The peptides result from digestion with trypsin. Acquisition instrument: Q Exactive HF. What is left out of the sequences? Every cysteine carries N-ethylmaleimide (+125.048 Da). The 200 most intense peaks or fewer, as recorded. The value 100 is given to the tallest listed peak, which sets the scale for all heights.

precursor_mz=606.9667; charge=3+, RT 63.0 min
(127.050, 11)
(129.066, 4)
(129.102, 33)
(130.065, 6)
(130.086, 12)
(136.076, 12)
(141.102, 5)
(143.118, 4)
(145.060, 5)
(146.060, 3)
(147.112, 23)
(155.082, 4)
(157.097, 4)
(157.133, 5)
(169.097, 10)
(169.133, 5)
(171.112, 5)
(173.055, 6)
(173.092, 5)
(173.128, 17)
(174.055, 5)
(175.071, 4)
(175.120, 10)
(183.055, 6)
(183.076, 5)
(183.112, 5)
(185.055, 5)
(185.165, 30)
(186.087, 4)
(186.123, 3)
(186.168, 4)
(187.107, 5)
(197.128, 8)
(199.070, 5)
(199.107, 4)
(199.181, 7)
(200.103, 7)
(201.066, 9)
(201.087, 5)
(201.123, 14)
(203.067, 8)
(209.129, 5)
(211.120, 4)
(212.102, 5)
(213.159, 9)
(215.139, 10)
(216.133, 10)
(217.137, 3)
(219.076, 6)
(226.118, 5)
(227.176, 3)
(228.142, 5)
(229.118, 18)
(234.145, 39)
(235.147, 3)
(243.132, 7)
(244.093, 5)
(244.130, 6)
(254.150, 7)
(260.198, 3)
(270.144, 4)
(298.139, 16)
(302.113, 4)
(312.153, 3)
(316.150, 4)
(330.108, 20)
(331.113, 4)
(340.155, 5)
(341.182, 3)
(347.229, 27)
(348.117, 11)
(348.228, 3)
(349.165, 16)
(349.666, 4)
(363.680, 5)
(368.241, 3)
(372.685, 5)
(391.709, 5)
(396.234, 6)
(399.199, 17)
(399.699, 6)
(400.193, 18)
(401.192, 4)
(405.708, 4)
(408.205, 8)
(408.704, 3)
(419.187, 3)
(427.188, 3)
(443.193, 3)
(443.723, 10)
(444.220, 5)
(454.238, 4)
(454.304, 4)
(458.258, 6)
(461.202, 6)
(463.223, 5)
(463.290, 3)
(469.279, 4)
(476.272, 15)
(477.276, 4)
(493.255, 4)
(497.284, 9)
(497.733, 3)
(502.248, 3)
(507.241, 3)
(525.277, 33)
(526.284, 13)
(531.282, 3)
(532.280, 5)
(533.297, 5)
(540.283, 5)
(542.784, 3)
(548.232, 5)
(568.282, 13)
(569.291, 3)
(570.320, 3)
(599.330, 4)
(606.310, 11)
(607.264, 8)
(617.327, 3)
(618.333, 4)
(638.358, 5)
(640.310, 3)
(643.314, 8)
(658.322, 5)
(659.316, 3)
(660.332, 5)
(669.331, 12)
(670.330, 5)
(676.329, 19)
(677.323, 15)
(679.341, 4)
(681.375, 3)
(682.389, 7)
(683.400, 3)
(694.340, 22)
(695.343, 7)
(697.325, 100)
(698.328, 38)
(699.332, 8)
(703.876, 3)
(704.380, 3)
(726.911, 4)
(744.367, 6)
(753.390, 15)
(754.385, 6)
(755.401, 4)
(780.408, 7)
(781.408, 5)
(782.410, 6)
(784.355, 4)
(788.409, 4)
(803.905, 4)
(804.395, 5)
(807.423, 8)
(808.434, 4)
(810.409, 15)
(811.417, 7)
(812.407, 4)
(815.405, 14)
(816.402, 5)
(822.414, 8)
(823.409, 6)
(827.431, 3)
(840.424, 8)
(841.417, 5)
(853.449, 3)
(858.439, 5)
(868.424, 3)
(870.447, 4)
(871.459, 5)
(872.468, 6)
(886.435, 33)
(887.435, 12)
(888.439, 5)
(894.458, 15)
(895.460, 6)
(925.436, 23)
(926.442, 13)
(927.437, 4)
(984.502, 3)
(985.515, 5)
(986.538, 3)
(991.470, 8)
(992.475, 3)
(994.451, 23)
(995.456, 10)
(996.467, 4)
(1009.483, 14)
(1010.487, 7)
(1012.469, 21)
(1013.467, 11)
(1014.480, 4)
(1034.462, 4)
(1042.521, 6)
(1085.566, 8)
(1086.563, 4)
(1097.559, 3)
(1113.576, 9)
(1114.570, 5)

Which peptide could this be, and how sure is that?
{"GDARPAEIDSLW[Dioxidation]EISK": "fairly high, 90%"}

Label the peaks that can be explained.
129.102,y(1)-H2O
130.086,y(1)-NH3
141.102,internal PA-CO
145.060,a(2)
147.112,y(1)
169.097,internal PA
173.055,b(2)
173.092,internal AE-CO
173.128,internal SL-CO
175.071,internal DS-CO
183.076,internal AE-H2O
183.112,internal SL-H2O
185.055,internal DS-H2O
201.087,internal AE
201.123,internal SL
203.067,internal DS
215.139,internal EI-CO
216.133,y(2)-H2O
217.137,y(2)-H2O 13C
229.118,internal ID
234.145,y(2)
235.147,y(2) 13C
243.132,internal EI
244.093,b(3)
298.139,internal PAE
316.150,internal IDS
330.108,internal W[Dioxidation]E-H2O
331.113,internal W[Dioxidation]E-H2O 13C
347.229,y(3)
348.117,internal W[Dioxidation]E
349.165,b(7)++
349.666,b(7)++ 13C
396.234,internal ARPA
400.193,b(4)
405.708,b(8)++
443.193,internal LW[Dioxidation]E-H2O
454.238,internal RPAE
458.258,y(4)-H2O
461.202,internal LW[Dioxidation]E
463.223,b(9)++
476.272,y(4)
477.276,y(4) 13C
497.733,b(10)-H2O++
548.232,internal SLW[Dioxidation]E
568.282,b(6)
669.331,a(7)
670.330,a(7) 13C
676.329,y(5)-H2O
694.340,y(5)
695.343,y(5) 13C
697.325,b(7)
698.328,b(7) 13C
699.332,b(7) 13C2
782.410,a(8)
788.409,y(13)++
807.423,y(6)
810.409,b(8)
811.417,b(8) 13C
815.405,y(14)-NH3++
894.458,y(7)
895.460,y(7) 13C
925.436,b(9)
926.442,b(9) 13C
927.437,b(9) 13C2
991.470,y(8)-H2O
992.475,y(8)-H2O 13C
994.451,b(10)-H2O
995.456,b(10)-H2O 13C
996.467,b(10)-H2O 13C2
1009.483,y(8)
1010.487,y(8) 13C
1012.469,b(10)
1013.467,b(10) 13C

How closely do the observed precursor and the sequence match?
Theoretical m/z = 606.9671, thus error = -0.7 ppm.

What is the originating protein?
NADH dehydrogenase [ubiquinone] flavoprotein 1, mitochondrial (Ndufv1, A0A8I6ALF5), residues 402 to 417.

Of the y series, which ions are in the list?
y1, y2, y3, y4, y5, y6, y7, y8 and y13.

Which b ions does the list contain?
b2, b3, b4, b6, b7, b8, b9 and b10.